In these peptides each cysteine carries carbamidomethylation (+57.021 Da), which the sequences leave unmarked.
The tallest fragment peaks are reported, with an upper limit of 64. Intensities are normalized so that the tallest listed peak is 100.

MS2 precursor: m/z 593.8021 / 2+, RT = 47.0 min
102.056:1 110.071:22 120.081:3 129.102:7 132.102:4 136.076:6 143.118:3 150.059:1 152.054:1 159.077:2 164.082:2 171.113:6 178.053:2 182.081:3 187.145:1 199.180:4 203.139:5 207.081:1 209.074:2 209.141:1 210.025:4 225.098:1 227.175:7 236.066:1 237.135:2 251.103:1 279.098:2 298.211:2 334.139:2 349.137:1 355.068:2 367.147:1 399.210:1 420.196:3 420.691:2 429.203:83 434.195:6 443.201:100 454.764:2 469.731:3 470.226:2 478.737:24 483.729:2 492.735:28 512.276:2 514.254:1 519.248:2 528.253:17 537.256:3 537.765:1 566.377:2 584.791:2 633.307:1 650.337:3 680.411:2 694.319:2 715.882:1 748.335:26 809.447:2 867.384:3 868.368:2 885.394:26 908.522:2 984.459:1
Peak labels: {"443.201": "b8^2", "492.735": "b9^2", "885.394": "b8", "748.335": "b7", "110.071": "imm H", "528.253": "b10^2", "171.113": "int(VA)", "434.195": "b8-H2O^2", "203.139": "y2", "132.102": "y1", "120.081": "imm F", "143.118": "int(VA-CO)", "867.384": "b8-H2O", "519.248": "b10-H2O^2", "237.135": "int(HV)", "584.791": "parent-H2O^2", "483.729": "b9-H2O^2", "868.368": "b8-NH3", "633.307": "b6", "984.459": "b9", "209.141": "int(HV-CO)", "399.210": "b4", "225.098": "b3-H2O"}
Shortlist:
1. AGNRFSDHVAL (0.99)
Mods: none
Formula: C51H79N17O16
Calculated mass: 1185.5891 Da
Explained intensity: 57%
Bond coverage: 6 of 10
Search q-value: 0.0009
Protein: ATP-dependent RNA helicase A (DHX9, Q08211)
Protein's organism: Homo sapiens
Neutral mass: 1185.590 Da

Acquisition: The origin of the sample is Homo sapiens. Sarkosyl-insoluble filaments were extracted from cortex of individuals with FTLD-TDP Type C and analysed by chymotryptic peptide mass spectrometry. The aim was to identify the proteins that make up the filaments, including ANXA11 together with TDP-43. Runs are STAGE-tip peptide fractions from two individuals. Enzyme used for proteolysis: chymotrypsin. These are HCD spectra acquired on Q Exactive Plus.